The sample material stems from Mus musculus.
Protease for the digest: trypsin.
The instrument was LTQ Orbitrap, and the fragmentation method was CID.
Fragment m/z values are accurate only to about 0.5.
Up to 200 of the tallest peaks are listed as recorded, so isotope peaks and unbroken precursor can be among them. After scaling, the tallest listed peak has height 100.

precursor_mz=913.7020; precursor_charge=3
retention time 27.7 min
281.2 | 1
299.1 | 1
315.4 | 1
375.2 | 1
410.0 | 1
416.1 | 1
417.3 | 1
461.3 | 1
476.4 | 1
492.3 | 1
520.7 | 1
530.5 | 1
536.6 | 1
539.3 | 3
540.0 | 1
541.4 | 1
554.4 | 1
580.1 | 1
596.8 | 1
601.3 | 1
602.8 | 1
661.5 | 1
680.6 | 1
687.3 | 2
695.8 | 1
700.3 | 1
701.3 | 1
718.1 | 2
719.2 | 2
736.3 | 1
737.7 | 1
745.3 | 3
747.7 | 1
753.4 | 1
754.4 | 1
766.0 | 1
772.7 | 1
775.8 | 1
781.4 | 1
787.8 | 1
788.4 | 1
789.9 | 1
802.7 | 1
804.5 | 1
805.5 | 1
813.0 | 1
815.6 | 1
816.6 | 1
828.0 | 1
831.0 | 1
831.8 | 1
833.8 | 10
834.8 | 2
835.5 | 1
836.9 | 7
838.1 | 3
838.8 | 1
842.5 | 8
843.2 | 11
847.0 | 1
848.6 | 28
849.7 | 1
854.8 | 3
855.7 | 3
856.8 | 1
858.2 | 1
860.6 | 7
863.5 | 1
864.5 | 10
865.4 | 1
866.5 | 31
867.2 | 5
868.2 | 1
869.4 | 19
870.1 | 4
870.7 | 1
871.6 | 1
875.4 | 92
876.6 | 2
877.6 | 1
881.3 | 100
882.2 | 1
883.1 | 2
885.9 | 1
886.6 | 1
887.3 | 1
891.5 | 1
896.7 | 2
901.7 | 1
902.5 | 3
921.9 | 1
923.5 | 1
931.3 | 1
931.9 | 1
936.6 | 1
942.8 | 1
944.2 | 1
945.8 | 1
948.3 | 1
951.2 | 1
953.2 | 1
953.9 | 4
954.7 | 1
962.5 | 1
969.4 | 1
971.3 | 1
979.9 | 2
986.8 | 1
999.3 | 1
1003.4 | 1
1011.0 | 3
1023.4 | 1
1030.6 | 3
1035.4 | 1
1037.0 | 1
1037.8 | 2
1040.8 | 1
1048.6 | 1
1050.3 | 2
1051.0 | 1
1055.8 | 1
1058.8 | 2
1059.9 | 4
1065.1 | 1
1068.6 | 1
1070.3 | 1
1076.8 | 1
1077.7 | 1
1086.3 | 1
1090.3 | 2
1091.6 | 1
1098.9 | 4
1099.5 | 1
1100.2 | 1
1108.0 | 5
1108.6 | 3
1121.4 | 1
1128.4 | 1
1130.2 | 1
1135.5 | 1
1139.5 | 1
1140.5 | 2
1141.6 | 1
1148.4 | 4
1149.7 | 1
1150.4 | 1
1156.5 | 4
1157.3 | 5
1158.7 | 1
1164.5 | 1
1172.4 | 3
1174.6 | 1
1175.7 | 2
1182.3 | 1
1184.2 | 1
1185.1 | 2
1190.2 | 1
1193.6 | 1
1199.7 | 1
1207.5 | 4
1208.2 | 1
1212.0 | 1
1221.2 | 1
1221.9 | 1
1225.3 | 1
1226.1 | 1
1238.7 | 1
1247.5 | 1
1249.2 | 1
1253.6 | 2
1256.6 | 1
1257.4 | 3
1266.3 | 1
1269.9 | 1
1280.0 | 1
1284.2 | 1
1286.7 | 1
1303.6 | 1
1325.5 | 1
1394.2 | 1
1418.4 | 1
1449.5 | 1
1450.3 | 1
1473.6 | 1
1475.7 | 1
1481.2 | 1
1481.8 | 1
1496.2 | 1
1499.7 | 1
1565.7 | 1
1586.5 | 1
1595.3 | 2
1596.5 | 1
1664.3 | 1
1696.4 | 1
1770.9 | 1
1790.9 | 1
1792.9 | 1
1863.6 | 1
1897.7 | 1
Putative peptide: NLAKPGVTSTS[Phospho]DS[Phospho]EDEDDQEGEKK
Confidence in the match: 50%
Next best: NLAKPGVTS[Phospho]TSDS[Phospho]EDEDDQEGEKK (confidence 35%); NLAKPGVTST[Phospho]SDS[Phospho]EDEDDQEGEKK (confidence 5%)
Positional isomers that this scan does not fully resolve.
Protein match: PC4 and SFRS1-interacting protein (Psip1, Q99JF8)
Protein's organism: Mus musculus
Precursor neutral mass: 2738.084 Da
Labelled peaks for the first candidate: 881.3 parent-H3PO4+++, 843.2 y23-H3PO4+++, 833.8 y7, 836.9 y14-H3PO4++, 1108.0 y20-H3PO4++, 1157.3 y20++, 1059.9 y19-H3PO4++, 1207.5 y22-H3PO4++, 953.9 b17++, 745.3 y12++, 1030.6 y17++, 539.3 y9++, 1172.4 y21-H3PO4++, 687.3 y17+++, 834.8 y7 isotope